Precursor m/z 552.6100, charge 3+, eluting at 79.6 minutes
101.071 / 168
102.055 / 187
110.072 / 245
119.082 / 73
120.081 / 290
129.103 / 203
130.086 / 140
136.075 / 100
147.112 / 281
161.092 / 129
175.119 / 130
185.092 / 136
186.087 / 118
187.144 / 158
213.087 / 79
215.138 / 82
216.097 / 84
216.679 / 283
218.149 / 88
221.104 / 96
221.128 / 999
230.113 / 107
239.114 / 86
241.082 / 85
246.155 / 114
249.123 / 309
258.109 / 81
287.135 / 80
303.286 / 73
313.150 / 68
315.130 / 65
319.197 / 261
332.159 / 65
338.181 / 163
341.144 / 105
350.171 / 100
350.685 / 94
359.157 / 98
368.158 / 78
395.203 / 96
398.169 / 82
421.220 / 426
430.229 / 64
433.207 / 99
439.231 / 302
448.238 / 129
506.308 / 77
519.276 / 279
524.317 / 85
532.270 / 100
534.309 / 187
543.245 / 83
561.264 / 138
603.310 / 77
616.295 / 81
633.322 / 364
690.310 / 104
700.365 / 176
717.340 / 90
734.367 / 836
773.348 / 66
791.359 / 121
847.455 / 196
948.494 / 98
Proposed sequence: TFTTQETITNAETAK 99%
Mods: none | Mass error: +1.9 ppm | Explained intensity: 65% | Cleavages seen: 12 of 14 | Measured neutral mass: 1654.808 Da | Order not shown by the fragments: T1-F2, Q5-E6
Assignments: 221.128: a2 | 734.367: y7 | 633.322: y6 | 249.123: b2 | 120.081: Imm-F | 147.112: y1 | 519.276: y5 | 319.197: y3 | 129.103: y1-H2O | 847.455: y8 | 102.055: Imm-E | 101.071: Imm-Q | 187.144: int TI-CO | 130.086: y1-NH3 | 561.264: b5-H2O | 448.238: y4 | 791.359: b7-H2O | 186.087: int NA | 230.113: int TQ | 341.144: int TQE-H2O | 690.310: b6-H2O | 350.171: b3 | 433.207: b4-H2O | 359.157: int TQE | 948.494: y9 | 717.340: y7-NH3 | 218.149: y2 | 216.097: int TN | 215.138: int TI | 616.295: y6-NH3 | 258.109: int QE | 287.135: int TNA | 603.310: y11²⁺ | 332.159: b3-H2O | 315.130: int NAE | 430.229: y4-H2O

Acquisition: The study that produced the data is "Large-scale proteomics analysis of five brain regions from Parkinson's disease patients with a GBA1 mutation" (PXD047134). This one is from Homo sapiens. Sample conditions: material: brain tissue; clinical group: control. The protein sample was treated with trypsin for digestion. Mass spectrometer: Q Exactive HF. Fragmentation method: HCD.